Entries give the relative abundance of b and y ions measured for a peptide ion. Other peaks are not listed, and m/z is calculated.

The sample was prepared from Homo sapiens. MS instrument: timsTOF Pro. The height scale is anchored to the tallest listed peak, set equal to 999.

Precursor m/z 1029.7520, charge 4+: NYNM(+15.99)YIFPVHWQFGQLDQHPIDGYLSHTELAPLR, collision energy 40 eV
385.256 (999) <y3>
650.356 (917) <y11++>
678.867 (926) <y12++>
698.420 (82) <y6>
702.255 (898) <b5>
792.923 (834) <y14++>
799.467 (614) <y7>
815.339 (733) <b6>
841.449 (614) <y15++>
936.526 (293) <y8>
962.408 (220) <b7>
974.008 (669) <y17++>
1023.558 (798) <y9>
1031.521 (669) <y18++>
1356.727 (513) <y12>

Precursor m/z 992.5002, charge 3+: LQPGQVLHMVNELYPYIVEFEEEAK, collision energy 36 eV
242.150 (999) <b2>
476.235 (631) <y4>
730.390 (839) <b13++>
811.922 (599) <b14++>
1093.541 (823) <y9>
1346.688 (751) <b12>

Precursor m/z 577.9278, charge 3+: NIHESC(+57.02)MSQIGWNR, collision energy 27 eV
289.162 (285) <y2>
365.193 (161) <b3>
371.153 (330) <b6++>
387.206 (855) <y6++>
436.673 (402) <b7++>
475.241 (326) <y3>
480.189 (247) <b8++>
494.236 (165) <b4>
496.243 (312) <y8++>
532.263 (999) <y4>
544.218 (288) <b9++>
581.268 (223) <b5>
629.271 (275) <b11++>
645.347 (206) <y5>
722.311 (196) <b12++>
741.298 (206) <b6>
752.825 (415) <y12++>
773.405 (505) <y6>
860.437 (639) <y7>
872.339 (182) <b7>
959.371 (652) <b8>
1087.430 (302) <b9>

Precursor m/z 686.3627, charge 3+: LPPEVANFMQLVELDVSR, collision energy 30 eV
361.219 (593) <y3>
476.246 (238) <y4>
529.796 (756) <y9++>
536.308 (247) <b5>
589.330 (173) <y5>
718.373 (999) <y6>
721.388 (397) <b7>
817.441 (290) <y7>
868.456 (476) <b8>
923.972 (425) <y16++>
930.525 (373) <y8>
999.497 (163) <b9>
1058.584 (210) <y9>
1127.555 (196) <b10>
1240.639 (341) <b11>

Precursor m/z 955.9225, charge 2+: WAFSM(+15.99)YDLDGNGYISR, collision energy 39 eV
405.192 (714) <b3>
595.320 (801) <y5>
766.384 (538) <y7>
802.323 (384) <b6>
881.411 (428) <y8>
994.495 (472) <y9>
1145.461 (329) <b9>
1202.482 (702) <b10>
1272.585 (999) <y11>

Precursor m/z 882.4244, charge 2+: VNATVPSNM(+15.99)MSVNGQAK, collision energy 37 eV
285.156 (641) <b3>
386.203 (999) <b4>
485.272 (858) <b5>
517.273 (649) <y5>
1095.492 (166) <y10>
1279.577 (641) <y12>
1378.645 (291) <y13>
1418.640 (92) <b14>

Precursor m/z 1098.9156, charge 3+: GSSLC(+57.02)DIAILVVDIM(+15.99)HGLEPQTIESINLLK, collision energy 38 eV
515.811 (616) <y9++>
620.234 (623) <b6>
733.319 (719) <b7>
804.356 (687) <b8>
816.483 (424) <y7>
917.440 (448) <b9>
1020.511 (975) <b19++>
1030.524 (999) <b10>
1083.577 (783) <y19++>
1129.592 (408) <b11>
1133.112 (559) <y20++>
1228.661 (168) <b12>
1255.726 (328) <y11>
1338.256 (631) <y24++>

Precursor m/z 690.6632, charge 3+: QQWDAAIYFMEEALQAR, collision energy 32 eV
246.156 (470) <y2>
374.215 (473) <y3>
443.204 (289) <b3>
474.234 (493) <y8++>
487.299 (393) <y4>
547.769 (590) <y9++>
558.231 (301) <b4>
558.336 (409) <y5>
629.268 (433) <b5>
687.378 (490) <y6>
700.305 (521) <b6>
813.389 (205) <b7>
814.393 (289) <y14++>
816.421 (501) <y7>
947.461 (999) <y8>
976.452 (301) <b8>
1094.530 (313) <y9>
1123.521 (112) <b9>
1257.593 (277) <y10>

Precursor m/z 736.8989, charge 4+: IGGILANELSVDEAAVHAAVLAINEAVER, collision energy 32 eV
304.162 (73) <y2>
403.230 (707) <y3>
415.722 (992) <y7++>
454.302 (430) <b5>
474.267 (569) <y4>
507.783 (408) <y9++>
603.310 (460) <y5>
639.382 (452) <b7>
717.353 (379) <y6>
768.425 (277) <b8>
881.509 (277) <b9>
901.474 (474) <y8>
916.481 (408) <b19++>
989.024 (999) <y19++>
1022.557 (620) <b21++>
1058.076 (663) <b22++>
1114.618 (321) <b23++>

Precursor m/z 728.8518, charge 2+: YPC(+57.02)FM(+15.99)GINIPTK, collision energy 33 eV
345.213 (999) <y3>
421.154 (587) <b3>
458.297 (496) <y4>
568.222 (587) <b4>
572.340 (397) <y5>
715.258 (778) <b5>
742.446 (633) <y7>
999.406 (160) <b8>
1036.550 (427) <y9>
1112.490 (572) <b9>
1196.580 (884) <y10>